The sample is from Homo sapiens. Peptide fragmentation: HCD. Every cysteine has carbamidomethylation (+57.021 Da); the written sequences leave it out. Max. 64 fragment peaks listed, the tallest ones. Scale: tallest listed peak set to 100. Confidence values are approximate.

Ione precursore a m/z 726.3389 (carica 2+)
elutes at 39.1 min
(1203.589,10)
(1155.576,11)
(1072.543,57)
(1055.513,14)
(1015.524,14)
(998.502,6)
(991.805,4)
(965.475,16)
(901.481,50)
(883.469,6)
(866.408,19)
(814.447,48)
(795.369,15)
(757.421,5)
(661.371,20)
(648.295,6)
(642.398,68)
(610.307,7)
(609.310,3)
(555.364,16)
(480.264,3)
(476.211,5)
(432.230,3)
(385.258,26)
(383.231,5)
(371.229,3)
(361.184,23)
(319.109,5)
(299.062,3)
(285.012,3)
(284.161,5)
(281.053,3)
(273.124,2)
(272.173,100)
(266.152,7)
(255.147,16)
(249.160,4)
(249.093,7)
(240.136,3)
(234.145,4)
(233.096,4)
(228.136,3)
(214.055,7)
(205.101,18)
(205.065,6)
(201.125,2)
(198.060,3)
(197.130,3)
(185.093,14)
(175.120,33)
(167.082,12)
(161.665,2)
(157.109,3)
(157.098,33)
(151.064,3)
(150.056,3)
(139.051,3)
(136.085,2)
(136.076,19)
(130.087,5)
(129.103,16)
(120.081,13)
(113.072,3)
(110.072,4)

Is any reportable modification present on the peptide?
Yes. Present: oxidation on M2.

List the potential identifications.
TM(+15.99)MGNSGDSGLIPR
Probability: 95%

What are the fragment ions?
157.11 is y1-H2O, 175.12 is y1, 185.09 is b2-CH4SO, 249.09 is b2, 255.15 is y2-NH3, 272.17 is y2, 371.23 is int(SGLI), 385.26 is y3, 555.36 is y5, 642.40 is y6, 757.42 is y7, 814.45 is y8, 883.47 is y9-H2O, 901.48 is y9, 998.50 is y10-NH3, 1015.52 is y10, 1055.51 is y11-NH3, 1072.54 is y11, 1203.59 is y12

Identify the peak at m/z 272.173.
m/z 272.173, ion y2, the last 2 residues (PR), charge 1+.